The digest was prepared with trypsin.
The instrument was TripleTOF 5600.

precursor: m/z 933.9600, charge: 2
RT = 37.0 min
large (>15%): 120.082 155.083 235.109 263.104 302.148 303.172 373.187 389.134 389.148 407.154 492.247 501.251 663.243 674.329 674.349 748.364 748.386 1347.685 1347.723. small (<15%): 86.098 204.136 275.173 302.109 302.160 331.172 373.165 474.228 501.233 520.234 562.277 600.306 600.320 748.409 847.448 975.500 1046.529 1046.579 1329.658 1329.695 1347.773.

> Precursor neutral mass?
1865.905 Da [(m/z − 1.00728) × 2].

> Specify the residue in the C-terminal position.
The residue is lysine (K).

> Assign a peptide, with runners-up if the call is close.
DFSGLPGFAQVSVTDAAGK (0.99)

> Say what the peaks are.
86.098 [imm(L/I)]; 120.082 [imm(F)]; 204.136 [y2]; 235.109 [a2]; 263.104 [b2]; 275.173 [y3]; 302.148 [int. PGF]; 373.187 [int. PGFA]; 389.148 [b4-H2O]; 407.154 [b4]; 492.247 [a5]; 520.234 [b5]; 562.277 [y6]; 674.349 [y14 2+]; 748.386 [y8]; 847.448 [y9]; 975.500 [y10]; 1046.529 [y11]; 1329.695 [y14-H2O]; 1347.685 [y14]

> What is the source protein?
Secreted protein (SGL43_03765, A0ABN8V2H2), residues 118 to 136.

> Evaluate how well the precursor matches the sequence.
The expected m/z is 933.9652, making the error -5.6 ppm.